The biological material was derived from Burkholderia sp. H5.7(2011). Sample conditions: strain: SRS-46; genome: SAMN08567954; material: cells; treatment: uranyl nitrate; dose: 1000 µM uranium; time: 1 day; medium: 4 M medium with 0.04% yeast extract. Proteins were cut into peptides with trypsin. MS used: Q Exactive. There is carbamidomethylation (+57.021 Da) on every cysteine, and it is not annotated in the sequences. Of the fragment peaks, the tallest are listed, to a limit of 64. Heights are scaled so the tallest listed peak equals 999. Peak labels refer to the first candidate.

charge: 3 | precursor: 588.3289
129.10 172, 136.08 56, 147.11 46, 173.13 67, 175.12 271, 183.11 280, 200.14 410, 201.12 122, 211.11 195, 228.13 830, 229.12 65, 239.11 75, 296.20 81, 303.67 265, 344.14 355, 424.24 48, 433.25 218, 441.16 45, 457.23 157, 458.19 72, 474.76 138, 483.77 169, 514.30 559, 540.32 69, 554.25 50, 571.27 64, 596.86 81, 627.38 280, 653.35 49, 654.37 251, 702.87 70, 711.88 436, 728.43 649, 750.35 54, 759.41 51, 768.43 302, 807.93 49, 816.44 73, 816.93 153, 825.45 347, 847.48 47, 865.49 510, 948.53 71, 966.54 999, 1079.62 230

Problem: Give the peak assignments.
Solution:
966.54  y(8)
228.13  b(2)
728.43  y(6)
514.30  y(4)
865.49  y(7)
711.88  y(12)^2
200.14  a(2)
344.14  internal-IDD
825.45  y(14)^2
768.43  y(13)^2
627.38  y(5)
175.12  y(1)
654.37  y(11)^2
1079.62  y(9)
433.25  y(7)^2
211.11  b(2)-NH3
483.77  y(8)^2
457.23  internal-IDDL
816.93  y(14)-NH3^2
474.76  y(8)-H2O^2
201.12  internal-ID-CO
596.86  y(10)^2
239.11  internal-TH
816.44  y(14)-H2O^2
458.19  internal-NIDD
948.53  y(8)-H2O
702.87  y(12)-H2O^2
540.32  y(9)^2
229.12  internal-ID
571.27  b(5)
759.41  y(13)-H2O^2
554.25  b(5)-NH3
424.24  y(7)-H2O^2
847.48  y(7)-H2O

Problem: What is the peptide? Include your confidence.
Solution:
  INIDDLITHTLPLER 99%

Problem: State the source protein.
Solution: S-(hydroxymethyl)glutathione dehydrogenase (DM43_5426, A0AA89CE99, Burkholderia cepacia), residues 334 to 348; number of other genes with the same peptide: 6.

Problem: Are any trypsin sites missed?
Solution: No missed cleavages.